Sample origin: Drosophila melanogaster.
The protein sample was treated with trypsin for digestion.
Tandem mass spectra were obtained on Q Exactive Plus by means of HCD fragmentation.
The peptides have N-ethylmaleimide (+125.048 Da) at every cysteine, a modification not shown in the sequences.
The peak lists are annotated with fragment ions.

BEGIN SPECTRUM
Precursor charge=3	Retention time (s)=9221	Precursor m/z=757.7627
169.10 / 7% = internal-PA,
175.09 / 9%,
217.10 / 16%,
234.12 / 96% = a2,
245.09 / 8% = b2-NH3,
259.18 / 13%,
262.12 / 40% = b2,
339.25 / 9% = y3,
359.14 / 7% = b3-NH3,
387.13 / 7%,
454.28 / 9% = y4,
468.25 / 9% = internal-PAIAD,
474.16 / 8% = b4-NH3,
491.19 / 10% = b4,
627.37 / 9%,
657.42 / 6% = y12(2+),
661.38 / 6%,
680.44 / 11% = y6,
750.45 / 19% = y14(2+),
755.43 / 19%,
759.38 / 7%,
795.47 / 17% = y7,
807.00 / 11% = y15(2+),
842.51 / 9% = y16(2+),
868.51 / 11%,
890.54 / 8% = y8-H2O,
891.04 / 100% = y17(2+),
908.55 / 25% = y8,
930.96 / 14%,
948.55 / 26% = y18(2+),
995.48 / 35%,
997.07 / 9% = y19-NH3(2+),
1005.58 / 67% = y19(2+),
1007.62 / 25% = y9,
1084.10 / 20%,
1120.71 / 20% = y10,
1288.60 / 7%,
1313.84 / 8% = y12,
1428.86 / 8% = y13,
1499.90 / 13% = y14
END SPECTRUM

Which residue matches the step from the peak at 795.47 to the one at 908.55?
The separation is 113.08, consistent with leucine or isoleucine (L/I) at residue mass 113.08.

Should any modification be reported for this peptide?
Yes. Modification list: a heavy SILAC label on K11 and a heavy SILAC label on K21.

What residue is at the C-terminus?
That is lysine (K).

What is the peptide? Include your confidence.
NFNDPAIADGK[Label:13C(6)15N(2)]IVIDLIDAIK[Label:13C(6)15N(2)] [very high, 99%]

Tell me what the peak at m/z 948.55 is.
You are looking at y18(2+) at m/z 948.55, which corresponds to the last 18 residues (DPAIADGKIVIDLIDAIK), charge 2+.

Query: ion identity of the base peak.
m/z 891.04 is identified as y17(2+), representing the last 17 residues (PAIADGKIVIDLIDAIK), charge 2+.